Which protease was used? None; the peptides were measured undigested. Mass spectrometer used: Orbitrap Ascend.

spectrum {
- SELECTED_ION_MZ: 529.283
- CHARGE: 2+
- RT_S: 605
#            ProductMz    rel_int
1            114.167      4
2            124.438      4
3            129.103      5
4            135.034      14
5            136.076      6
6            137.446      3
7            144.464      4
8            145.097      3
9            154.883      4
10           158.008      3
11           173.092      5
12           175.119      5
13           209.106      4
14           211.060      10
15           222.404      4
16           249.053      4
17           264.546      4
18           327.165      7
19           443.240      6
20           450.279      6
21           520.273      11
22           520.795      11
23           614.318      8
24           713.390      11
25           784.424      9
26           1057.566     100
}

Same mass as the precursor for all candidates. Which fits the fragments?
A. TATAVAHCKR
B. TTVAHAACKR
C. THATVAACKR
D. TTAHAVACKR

A = TATAVAHCKR. Counting the matched b and y ions gives 6 for A, 1 for B, 1 for C and 2 for D.

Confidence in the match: 0.99
Labelled peaks: 145.097 [a2], 173.092 [b2], 175.119 [y1], 327.165 [b4-H2O], 443.240 [y8^2], 520.273 [p-H2O^2], 614.318 [y5], 713.390 [y6], 784.424 [y7]